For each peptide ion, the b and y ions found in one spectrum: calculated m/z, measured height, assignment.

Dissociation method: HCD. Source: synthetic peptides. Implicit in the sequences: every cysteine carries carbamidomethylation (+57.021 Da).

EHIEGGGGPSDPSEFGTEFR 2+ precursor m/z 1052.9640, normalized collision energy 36
1838.819 <20> [y18]; 1725.735 <40> [y17]; 1596.693 <60> [y16]; 1539.671 <20> [y15]; 1482.650 <20> [y14]; 1425.628 <30> [y13]; 1368.607 <40> [y12]; 1184.522 <20> [y10]; 1069.495 <999> [y9]; 1036.433 <20> [b11];
972.442 <20> [y8]; 885.410 <30> [y7]; 756.367 <150> [y6]; 737.321 <10> [b8]; 680.300 <20> [b7]; 623.278 <20> [b6]; 609.299 <60> [y5]; 566.257 <10> [b5]; 552.278 <20> [y4]; 509.235 <40> [b4];
461.207 <20> [b10++]; 451.230 <20> [y3]; 380.193 <360> [b3]; 322.187 <170> [y2]; 267.109 <879> [b2]; 175.119 <90> [y1]

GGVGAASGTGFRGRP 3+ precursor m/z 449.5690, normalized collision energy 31
616.828 <20> [y13++]; 567.294 <999> [y12++]; 538.783 <170> [y11++]; 509.757 <40> [b12++]; 503.265 <250> [y10++]; 467.746 <120> [y9++]; 424.230 <30> [y8++]; 329.193 <10> [y3]; 271.140 <20> [b4]; 214.119 <30> [b3]

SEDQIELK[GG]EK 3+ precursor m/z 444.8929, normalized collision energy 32
873.504 <210> [y6]; 760.420 <549> [y5]; 702.294 <40> [b6]; 631.377 <999> [y4]; 573.251 <200> [b5]; 518.293 <999> [y3]; 501.285 <10> [y7++]; 460.167 <689> [b4]; 437.256 <10> [y6++]; 332.109 <370> [b3];
316.192 <50> [y4++]; 276.155 <320> [y2]; 259.650 <10> [y3++]; 217.082 <879> [b2]; 147.113 <110> [y1]

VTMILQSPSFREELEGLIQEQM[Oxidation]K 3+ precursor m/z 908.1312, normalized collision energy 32
1312.159 <37> [y22++]; 1261.635 <204> [y21++]; 1196.115 <296> [y20++]; 1139.573 <980> [y19++]; 1091.540 <148> [y9]; 1083.031 <629> [y18++]; 1019.002 <999> [y17++]; 975.485 <851> [y16++]; 962.498 <351> [y8]; 926.959 <55> [y15++];
905.476 <74> [y7]; 883.443 <37> [y14++]; 816.427 <37> [b14++]; 792.392 <278> [y6]; 773.423 <74> [b7]; 759.885 <37> [b13++]; 686.391 <74> [b6]; 679.308 <426> [y5]; 558.332 <166> [b5]; 551.249 <278> [y4];
445.248 <611> [b4]; 422.207 <166> [y3]; 332.164 <721> [b3]; 294.148 <370> [y2]; 201.123 <462> [b2]; 147.113 <92> [y1]

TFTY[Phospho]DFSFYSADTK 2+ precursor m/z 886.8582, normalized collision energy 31
1524.593 <290> [y12]; 1423.545 <749> [y11]; 1180.516 <669> [y10]; 1065.489 <619> [y9]; 918.420 <999> [y8]; 831.388 <649> [y7]; 684.320 <779> [y6]; 521.257 <699> [y5]; 434.225 <190> [y4]; 363.187 <200> [y3];
249.123 <809> [b2]; 248.160 <559> [y2]; 147.113 <330> [y1]

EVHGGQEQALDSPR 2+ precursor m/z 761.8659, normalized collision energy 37
1294.613 <80> [y12]; 1157.555 <999> [y11]; 1100.533 <220> [y10]; 1043.512 <100> [y9]; 936.417 <70> [b9]; 915.453 <130> [y8]; 786.410 <120> [y7]; 658.352 <170> [y6]; 647.810 <430> [y12++]; 587.315 <60> [y5];
474.231 <90> [y4]; 366.177 <270> [b3]; 359.204 <629> [y3]; 272.172 <130> [y2]; 175.119 <140> [y1]

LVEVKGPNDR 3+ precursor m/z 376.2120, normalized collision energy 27
914.469 <10> [y8]; 785.426 <80> [y7]; 686.358 <320> [y6]; 558.263 <999> [y5]; 507.272 <400> [y9++]; 501.242 <220> [y4]; 457.738 <280> [y8++]; 404.189 <20> [y3]; 393.217 <240> [y7++]; 343.683 <460> [y6++];
290.146 <10> [y2]; 251.124 <10> [y4++]; 213.160 <140> [b2]; 175.119 <140> [y1]